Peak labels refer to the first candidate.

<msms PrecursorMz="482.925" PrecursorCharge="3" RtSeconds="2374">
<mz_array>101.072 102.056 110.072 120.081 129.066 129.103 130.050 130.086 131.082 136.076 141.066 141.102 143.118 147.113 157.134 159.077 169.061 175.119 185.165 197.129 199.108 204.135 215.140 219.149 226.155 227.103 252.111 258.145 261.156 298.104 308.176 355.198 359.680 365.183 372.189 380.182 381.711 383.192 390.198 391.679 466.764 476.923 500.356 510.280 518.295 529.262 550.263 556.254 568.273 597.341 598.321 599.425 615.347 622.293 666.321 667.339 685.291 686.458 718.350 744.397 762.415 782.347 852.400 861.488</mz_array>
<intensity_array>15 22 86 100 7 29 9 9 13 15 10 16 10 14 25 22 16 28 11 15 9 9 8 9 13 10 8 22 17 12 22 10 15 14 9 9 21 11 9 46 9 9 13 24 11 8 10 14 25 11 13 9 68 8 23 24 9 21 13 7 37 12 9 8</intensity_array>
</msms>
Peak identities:
147.113: y(1)
261.156: y(2)
131.082: y(2)^2
390.198: y(3)
518.295: y(4)
615.347: y(5)
308.176: y(5)^2
762.415: y(6)
381.711: y(6)^2
861.488: y(7)
466.764: y(8)^2
510.280: y(9)^2
129.103: y(1)-H2O
130.086: y(1)-NH3
372.189: y(3)-H2O
597.341: y(5)-H2O
598.321: y(5)-NH3
169.061: b(2)-NH3
298.104: b(3)-NH3
568.273: b(6)-H2O
667.339: b(7)-H2O
101.072: a(1)
476.923: parent-H2O^3
141.066: internal SA-H2O
159.077: internal SA
226.155: internal PK
258.145: internal KE
355.198: internal PKE
102.056: imm. E
120.081: imm. F
Ranked matches: {"QGEISAVFPKENK": "99%"}
Mods: none
Molecular formula: C64H103N17O21
Cleavages seen: 9 of 12
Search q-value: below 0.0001
From protein: Large ribosomal subunit protein uL24 (rplX, A1B038)
Location: 22-34
Order taken from the database: Q1-I4

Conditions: Sampled organism(s): Paracoccus denitrificans PD1222. Conditions of this sample: strain: PD1222; material: cells; time: mid-exponential phase; extract: SDS lysate, tryptic peptides (SP3). Protein digestion was performed with trypsin. Data were collected on Q Exactive.